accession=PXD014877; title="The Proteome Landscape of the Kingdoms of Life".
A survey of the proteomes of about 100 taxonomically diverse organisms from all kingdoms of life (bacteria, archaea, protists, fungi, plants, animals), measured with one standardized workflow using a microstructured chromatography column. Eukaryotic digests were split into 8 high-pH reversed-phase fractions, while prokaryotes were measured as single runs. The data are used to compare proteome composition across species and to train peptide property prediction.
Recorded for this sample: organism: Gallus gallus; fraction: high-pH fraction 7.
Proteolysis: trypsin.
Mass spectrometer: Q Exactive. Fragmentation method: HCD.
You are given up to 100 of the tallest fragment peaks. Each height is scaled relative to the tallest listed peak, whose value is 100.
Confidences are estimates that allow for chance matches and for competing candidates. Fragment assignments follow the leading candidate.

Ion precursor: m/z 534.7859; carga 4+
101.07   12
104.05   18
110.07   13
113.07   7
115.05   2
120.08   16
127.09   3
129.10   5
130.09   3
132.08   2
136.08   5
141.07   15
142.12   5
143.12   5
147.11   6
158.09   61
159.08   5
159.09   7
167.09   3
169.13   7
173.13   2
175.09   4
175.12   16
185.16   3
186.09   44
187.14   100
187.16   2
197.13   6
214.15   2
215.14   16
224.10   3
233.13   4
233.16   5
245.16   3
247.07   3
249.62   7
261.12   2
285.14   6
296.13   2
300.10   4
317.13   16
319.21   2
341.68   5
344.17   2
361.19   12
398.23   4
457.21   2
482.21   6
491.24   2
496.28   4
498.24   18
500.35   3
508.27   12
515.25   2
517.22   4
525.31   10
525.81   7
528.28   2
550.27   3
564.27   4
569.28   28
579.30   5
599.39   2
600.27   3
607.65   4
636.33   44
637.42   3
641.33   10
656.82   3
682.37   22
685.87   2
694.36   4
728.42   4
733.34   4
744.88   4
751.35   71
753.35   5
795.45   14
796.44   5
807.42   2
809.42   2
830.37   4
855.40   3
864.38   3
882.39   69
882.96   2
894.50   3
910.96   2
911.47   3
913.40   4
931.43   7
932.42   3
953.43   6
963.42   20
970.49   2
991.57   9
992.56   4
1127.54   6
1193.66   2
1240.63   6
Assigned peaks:
mz,ion
175.12,y1 +R
361.19,y3 +GE
498.24,y4 +H
249.62,y4²⁺
569.28,y5 +A
285.14,y5²⁺
682.37,y6 +L
341.68,y6²⁺
795.45,y7 +L
398.23,y7²⁺
894.50,y8 +V
991.57,y9 +P
496.28,y9²⁺
1193.66,y11 +TT
694.36,y12²⁺ +H(+57.02)
910.96,y16²⁺
607.65,y16³⁺
641.33,y17³⁺ +T
215.14,b2 +TI
158.09,y1-NH3
685.87,y12-NH3²⁺
197.13,b2-H2O
1127.54,b10-H2O
564.27,b10-H2O²⁺
187.14,a2
141.07,internal-TG-H2O
159.08,internal-TG
296.13,internal-TH(+57.02)
101.07,Imm-Q
110.07,Imm-H
120.08,Imm-F
911.47,y16²⁺+i
Top candidate: TITGFQTH(+57.02)TTPVLLAHGER
Confidence: likely
Precursor neutral mass: 2135.114 Da